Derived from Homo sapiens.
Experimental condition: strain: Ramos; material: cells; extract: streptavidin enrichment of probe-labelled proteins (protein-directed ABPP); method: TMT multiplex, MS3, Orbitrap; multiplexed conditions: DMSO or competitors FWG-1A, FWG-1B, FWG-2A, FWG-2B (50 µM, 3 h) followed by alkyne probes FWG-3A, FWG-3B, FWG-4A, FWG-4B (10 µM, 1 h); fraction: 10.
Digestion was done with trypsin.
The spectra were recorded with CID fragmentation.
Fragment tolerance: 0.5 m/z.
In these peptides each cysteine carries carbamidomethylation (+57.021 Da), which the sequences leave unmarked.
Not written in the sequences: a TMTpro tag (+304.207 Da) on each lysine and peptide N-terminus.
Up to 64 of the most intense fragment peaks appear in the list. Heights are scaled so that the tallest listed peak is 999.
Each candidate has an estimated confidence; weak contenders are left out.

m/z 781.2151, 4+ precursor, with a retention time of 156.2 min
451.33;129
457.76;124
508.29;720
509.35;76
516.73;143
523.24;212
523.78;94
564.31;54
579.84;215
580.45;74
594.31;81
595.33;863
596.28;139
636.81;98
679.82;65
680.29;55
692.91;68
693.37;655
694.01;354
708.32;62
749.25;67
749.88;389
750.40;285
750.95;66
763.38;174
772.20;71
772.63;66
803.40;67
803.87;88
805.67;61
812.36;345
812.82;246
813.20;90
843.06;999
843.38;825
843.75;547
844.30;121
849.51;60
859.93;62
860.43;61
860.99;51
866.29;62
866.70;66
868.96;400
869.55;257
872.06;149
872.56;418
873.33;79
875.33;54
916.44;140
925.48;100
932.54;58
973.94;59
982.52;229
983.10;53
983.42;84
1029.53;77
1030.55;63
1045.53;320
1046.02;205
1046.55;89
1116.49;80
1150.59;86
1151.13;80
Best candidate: QVVSTLLINIIPEDHIPLNLSGK (very high, 99%)
Elemental formula: C130[13C]14H243N31[15N]4O40
Precursor mass error: -3.0 ppm
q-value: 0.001
From protein: DNA-directed RNA polymerase I subunit RPA1 (POLR1A, O95602)
Protein positions: 686-708
Protein's organism: Homo sapiens
Measured neutral mass: 3120.831 Da
Residues the ladder does not order: Q1-L6, P12-I16, P17-L18, N19-L20
Identified fragments:
451.33	y(1)
508.29	y(2)
509.35	y(2) isotope
516.73	y(7)++
579.84	y(13)+++ or b(8)++
595.33	y(3)
596.28	y(3) isotope
636.81	b(9)++
693.37	y(16)+++ or b(10)++
749.88	b(11)++
812.36	y(12)++
868.96	y(13)++
925.48	y(14)++
932.54	b(6)
982.52	y(15)++
1046.02	b(16)++
1150.59	b(18)++